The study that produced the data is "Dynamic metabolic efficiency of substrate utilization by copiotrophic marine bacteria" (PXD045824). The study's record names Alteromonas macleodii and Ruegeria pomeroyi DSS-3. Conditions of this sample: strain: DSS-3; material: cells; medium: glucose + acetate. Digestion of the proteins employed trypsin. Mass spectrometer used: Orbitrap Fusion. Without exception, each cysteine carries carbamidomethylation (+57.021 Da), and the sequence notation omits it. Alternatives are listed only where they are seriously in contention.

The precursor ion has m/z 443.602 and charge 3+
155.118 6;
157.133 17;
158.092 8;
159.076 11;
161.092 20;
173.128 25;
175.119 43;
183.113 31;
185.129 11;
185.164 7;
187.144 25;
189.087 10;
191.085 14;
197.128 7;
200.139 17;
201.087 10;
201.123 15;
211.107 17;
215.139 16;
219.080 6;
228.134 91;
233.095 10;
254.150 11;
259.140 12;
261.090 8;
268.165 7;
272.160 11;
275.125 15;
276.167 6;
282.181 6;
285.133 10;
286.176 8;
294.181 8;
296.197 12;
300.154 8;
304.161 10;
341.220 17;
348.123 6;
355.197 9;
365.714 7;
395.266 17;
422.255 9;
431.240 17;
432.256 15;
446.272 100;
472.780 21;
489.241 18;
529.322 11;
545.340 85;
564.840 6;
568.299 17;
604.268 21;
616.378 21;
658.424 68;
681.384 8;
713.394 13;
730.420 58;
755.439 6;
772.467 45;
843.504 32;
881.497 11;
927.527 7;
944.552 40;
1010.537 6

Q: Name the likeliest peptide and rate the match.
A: LSALTLNALKER
Match confidence: 0.99

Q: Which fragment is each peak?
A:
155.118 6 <?>;
157.133 17 <?>;
158.092 8 <y1-NH3>;
159.076 11 <?>;
161.092 20 <?>;
173.128 25 <a2>;
175.119 43 <y1>;
183.113 31 <b2-H2O>;
185.129 11 <?>;
185.164 7 <?>;
187.144 25 <?>;
189.087 10 <?>;
191.085 14 <?>;
197.128 7 <?>;
200.139 17 <?>;
201.087 10 <?>;
201.123 15 <b2>;
211.107 17 <?>;
215.139 16 <?>;
219.080 6 <?>;
228.134 91 <?>;
233.095 10 <?>;
254.150 11 <b3-H2O>;
259.140 12 <?>;
261.090 8 <?>;
268.165 7 <internal ALT-H2O>;
272.160 11 <b3>;
275.125 15 <?>;
276.167 6 <?>;
282.181 6 <?>;
285.133 10 <?>;
286.176 8 <internal ALT>;
294.181 8 <?>;
296.197 12 <?>;
300.154 8 <?>;
304.161 10 <y2>;
341.220 17 <?>;
348.123 6 <?>;
355.197 9 <?>;
365.714 7 <y6^2>;
395.266 17 <?>;
422.255 9 <y7^2>;
431.240 17 <?>;
432.256 15 <y3>;
446.272 100 <?>;
472.780 21 <y8^2>;
489.241 18 <?>;
529.322 11 <y9^2>;
545.340 85 <y4>;
564.840 6 <y10^2>;
568.299 17 <?>;
604.268 21 <?>;
616.378 21 <y5>;
658.424 68 <?>;
681.384 8 <?>;
713.394 13 <y6-NH3>;
730.420 58 <y6>;
755.439 6 <?>;
772.467 45 <?>;
843.504 32 <y7>;
881.497 11 <?>;
927.527 7 <y8-NH3>;
944.552 40 <y8>;
1010.537 6 <?>
Probably co-isolated: TSMESLIHHFK, 3+, precursor 443.89. Ions: 189.087 b2; 294.181 y2; 431.240 y3; 568.299 y4; 681.384 y5; 881.497 y7; 1010.537 y8